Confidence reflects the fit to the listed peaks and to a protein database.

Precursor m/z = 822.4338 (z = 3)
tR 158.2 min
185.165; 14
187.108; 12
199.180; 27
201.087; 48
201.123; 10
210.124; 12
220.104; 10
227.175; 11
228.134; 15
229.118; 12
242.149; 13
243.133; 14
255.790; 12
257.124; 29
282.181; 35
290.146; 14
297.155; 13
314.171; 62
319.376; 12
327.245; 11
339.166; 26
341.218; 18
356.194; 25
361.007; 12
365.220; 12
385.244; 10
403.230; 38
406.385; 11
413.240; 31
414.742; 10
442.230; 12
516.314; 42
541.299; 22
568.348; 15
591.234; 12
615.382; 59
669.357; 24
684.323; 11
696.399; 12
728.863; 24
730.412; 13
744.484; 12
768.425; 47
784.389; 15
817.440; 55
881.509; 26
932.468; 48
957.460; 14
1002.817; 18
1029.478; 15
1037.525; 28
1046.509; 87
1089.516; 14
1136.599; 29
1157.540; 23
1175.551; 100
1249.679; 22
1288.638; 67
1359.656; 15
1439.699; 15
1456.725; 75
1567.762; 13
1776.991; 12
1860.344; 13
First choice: AELVQQVIQPALENDSDVILDR (confidence 99%)
Precursor mass error: -0.6 ppm
Share of listed intensity explained: 75%
Source protein: Thymidylate kinase (tmk, Q8KCU7)
Residues: 71-92
Neutral mass: 2464.280 Da
Stretches of unproven order: A1-E2, P10-A11, D21-R22
Peak assignments:
* 199.180 = internal-IL-CO
* 201.087 = b2
* 201.123 = internal-LD-CO
* 227.175 = internal-IL
* 228.134 = internal-VQ
* 229.118 = internal-LD
* 242.149 = internal-IQ
* 243.133 = internal-EL
* 257.124 = internal-QQ
* 282.181 = internal-PAL
* 290.146 = y2
* 297.155 = internal-QPA
* 314.171 = b3
* 341.218 = internal-LVQ
* 356.194 = internal-VQQ
* 385.244 = a4
* 403.230 = y3
* 413.240 = b4
* 516.314 = y4
* 541.299 = b5
* 615.382 = y5
* 669.357 = b6
* 728.863 = y13^2
* 730.412 = y6
* 768.425 = b7
* 784.389 = y14-NH3^2
* 817.440 = y7
* 881.509 = b8
* 932.468 = y8
* 1029.478 = y9-NH3
* 1046.509 = y9
* 1157.540 = y10-H2O
* 1175.551 = y10
* 1288.638 = y11
* 1439.699 = y13-NH3
* 1456.725 = y13
* 1567.762 = y14-NH3

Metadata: The origin of the sample is Chlorobaculum tepidum TLS. Sample details: material: whole cell lysate; time: 40 hours post incubation. Protease used: trypsin. MS/MS fragmentation: HCD.